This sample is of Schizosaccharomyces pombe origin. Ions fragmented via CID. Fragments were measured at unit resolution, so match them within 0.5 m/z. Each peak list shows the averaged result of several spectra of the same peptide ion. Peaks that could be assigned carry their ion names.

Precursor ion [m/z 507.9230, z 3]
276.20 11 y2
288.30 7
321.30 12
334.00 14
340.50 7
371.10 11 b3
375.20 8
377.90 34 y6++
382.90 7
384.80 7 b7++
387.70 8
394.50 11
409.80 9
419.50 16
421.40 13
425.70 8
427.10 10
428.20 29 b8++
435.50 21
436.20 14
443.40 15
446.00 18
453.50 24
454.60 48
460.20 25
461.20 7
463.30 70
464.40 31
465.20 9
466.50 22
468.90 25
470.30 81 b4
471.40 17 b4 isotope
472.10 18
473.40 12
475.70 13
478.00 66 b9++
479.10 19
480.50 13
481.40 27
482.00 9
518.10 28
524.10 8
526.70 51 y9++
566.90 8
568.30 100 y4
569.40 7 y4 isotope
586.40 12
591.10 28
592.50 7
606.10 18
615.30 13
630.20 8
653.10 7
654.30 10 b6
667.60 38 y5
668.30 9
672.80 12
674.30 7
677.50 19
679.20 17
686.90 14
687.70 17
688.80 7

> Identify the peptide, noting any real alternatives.
KQNVPSNSVYEEK
Confidence in the match: confident, 99%